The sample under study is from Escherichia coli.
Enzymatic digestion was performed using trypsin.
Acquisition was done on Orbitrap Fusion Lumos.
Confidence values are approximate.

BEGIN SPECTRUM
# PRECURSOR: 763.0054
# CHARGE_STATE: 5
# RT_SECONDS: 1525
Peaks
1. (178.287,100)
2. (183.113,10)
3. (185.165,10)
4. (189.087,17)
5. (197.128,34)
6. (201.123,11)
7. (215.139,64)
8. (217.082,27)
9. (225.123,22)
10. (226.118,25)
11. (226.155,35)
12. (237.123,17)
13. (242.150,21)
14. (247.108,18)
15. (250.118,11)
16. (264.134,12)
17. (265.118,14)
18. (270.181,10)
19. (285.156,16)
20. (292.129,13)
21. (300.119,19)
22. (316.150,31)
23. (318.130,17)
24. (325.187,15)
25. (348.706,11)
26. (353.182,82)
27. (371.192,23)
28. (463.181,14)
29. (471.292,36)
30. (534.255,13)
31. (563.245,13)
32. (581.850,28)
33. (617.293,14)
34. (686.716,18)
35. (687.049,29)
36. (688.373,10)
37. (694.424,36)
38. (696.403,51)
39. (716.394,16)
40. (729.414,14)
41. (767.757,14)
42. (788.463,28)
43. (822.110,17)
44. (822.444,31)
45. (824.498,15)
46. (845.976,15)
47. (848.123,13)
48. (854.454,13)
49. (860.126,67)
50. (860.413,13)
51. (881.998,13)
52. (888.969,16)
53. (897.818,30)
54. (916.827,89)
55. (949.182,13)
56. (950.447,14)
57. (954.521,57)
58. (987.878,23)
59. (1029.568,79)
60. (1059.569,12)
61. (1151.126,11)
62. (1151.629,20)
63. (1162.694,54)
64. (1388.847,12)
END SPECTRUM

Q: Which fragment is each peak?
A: y(25)³⁺ 916.827; b(3)-H2O 353.182; y(19)²⁺ 1029.568; y(23)³⁺ 860.126; a(2) 215.139; y(26)³⁺ 954.521; y(10) 1162.694; y(6) 696.403; y(12)²⁺ 694.424; y(4) 471.292; int KP 226.155; int PV 197.128; y(22)³⁺ 13C 822.444; int SEV 316.150; y(24)³⁺ 897.818; y(19)³⁺ 13C 687.049; y(14)²⁺ 788.463; y(10)²⁺ 581.850; int SE 217.082; int PQ 226.118; b(3) 371.192; b(2)-H2O 225.123; int LQ 242.150; y(21)²⁺ 13C 1151.629; int TSE-H2O 300.119; int YT-H2O 247.108; y(19)³⁺ 686.716; int TS 189.087; y(22)³⁺ 822.110; int TSE 318.130; int YT-CO 237.123; int GLN 285.156; y(15)²⁺ 845.976; y(7) 824.498; int QPV 325.187; y(20)³⁺ 729.414; b(8) 950.447; y(21)³⁺ 767.757; b(5)-H2O 617.293; int YT 265.118; int QY 292.129; b(4) 534.255; y(29)³⁺ 1059.569; int QY-CO 264.134; y(6)²⁺ 348.706; y(21)²⁺ 1151.126; int VLG 270.181

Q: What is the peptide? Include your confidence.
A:
#1 ELQYTSEVLGLNYDKPQAADSTPKPQLKPQPVQK - very strong

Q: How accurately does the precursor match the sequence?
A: The m/z should be 763.0041 in theory, so the error is +1.7 ppm.

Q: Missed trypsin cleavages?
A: Count: 0.